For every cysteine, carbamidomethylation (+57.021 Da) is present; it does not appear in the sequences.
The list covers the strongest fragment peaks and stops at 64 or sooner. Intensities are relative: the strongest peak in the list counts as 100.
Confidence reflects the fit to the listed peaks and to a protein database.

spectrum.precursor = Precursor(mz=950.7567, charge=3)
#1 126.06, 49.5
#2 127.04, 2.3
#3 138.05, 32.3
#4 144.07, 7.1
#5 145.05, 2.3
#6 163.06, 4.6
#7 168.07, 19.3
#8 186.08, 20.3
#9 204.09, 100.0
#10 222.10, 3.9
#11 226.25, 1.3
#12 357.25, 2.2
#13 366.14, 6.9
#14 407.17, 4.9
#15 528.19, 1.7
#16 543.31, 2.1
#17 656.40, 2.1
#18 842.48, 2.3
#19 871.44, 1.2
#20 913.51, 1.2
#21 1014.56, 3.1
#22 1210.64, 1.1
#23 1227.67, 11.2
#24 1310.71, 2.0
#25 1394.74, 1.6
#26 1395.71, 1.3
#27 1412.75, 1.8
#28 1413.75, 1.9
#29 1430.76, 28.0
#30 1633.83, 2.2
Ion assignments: 357.25 = y3 +PLK; 543.31 = y5 +GE; 656.40 = y6 +L; 842.48 = y7 +W; 913.51 = y8 +A; 1014.56 = y9 +T; 871.44 = b8; 138.05 = oxonium HexNAc fragment; 144.07 = oxonium HexNAc fragment; 168.07 = oxonium HexNAc-2H2O; 186.08 = oxonium HexNAc-H2O; 204.09 = oxonium HexNAc; 366.14 = oxonium HexHexNAc; 528.19 = oxonium Hex2HexNAc; 1227.67 = Y0; 1430.76 = Y1; 1633.83 = Y2
Proposed sequence: N[Glycan:HexNAc4Hex5]VTAWLGEPLK [90%]
Elemental formula: C119H192N18O61
Monoisotopic mass: 2849.2475 Da
Precursor mass error: +0.3 ppm
Cleavages seen: 6 of 10
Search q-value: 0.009
Measured neutral mass: 2849.248 Da
Residues whose order the peaks leave open: N1-V2, G7-E8, P9-K11

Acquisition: Protease for the digest: trypsin. Acquisition was done on Orbitrap Exploris 480.